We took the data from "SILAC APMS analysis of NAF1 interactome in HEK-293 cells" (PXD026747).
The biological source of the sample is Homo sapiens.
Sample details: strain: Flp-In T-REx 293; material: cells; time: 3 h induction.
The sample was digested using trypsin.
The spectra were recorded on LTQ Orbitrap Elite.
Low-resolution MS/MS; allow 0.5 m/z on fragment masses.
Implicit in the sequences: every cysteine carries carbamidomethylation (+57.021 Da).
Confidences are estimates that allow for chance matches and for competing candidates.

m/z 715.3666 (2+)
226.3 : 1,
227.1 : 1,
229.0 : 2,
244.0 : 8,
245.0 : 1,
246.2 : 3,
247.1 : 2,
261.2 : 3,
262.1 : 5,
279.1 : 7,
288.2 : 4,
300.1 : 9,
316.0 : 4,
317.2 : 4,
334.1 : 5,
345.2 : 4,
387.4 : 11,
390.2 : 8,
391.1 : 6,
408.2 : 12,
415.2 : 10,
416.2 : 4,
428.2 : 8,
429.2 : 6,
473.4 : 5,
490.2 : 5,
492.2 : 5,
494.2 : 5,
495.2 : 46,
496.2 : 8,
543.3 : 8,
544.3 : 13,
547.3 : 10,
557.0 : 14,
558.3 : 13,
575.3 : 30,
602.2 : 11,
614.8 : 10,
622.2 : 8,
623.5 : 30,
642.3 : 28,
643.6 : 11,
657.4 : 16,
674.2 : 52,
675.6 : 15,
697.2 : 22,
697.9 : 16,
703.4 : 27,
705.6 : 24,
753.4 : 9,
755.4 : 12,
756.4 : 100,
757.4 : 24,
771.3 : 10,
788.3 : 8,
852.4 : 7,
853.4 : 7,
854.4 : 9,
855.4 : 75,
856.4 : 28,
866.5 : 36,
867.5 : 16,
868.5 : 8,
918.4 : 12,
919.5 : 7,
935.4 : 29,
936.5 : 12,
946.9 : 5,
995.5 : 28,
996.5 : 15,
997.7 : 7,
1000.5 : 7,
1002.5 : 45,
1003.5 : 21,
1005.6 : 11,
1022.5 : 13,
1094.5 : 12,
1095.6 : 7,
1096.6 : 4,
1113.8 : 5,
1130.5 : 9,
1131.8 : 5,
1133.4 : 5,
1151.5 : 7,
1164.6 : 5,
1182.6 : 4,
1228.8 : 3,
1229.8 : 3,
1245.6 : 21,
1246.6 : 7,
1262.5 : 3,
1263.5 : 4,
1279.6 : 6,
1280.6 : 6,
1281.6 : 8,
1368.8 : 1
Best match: ALDQFVNFSEQK[+4.0251] (prob. 0.99)
Modifications: a SILAC label on K12
Theoretical neutral mass: 1428.7187 Da
Error: -0.0 ppm
Cleavages seen: 10 of 11
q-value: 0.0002
Protein match: Structural maintenance of chromosomes protein 3 (SMC3, Q9UQE7)
Protein positions: 986-997
Precursor neutral mass: 1428.719 Da
Peak identities: y2-H2O at 261.2, y2-NH3 at 262.1, y2 at 279.1, b3 at 300.1, y3-H2O at 390.2, y3 at 408.2, b4 at 428.2, y4 at 495.2, y4 13C at 496.2, a5 at 547.3, b5 at 575.3, y10++ at 623.5, y5 at 642.3, b6-NH3 at 657.4, b6 at 674.2, y6 at 756.4, y6 13C at 757.4, b7-NH3 at 771.3, b7 at 788.3, y7 at 855.4, y7 13C at 856.4, b8-NH3 at 918.4, b8-NH3 13C at 919.5, b8 at 935.4, b8 13C at 936.5, y8 at 1002.5, y8 13C at 1003.5, b9 at 1022.5, y9 at 1130.5, b10-H2O at 1133.4, b10 at 1151.5, y10 at 1245.6, y10 13C at 1246.6, b11-NH3 at 1262.5, b11 at 1279.6, b11 13C at 1280.6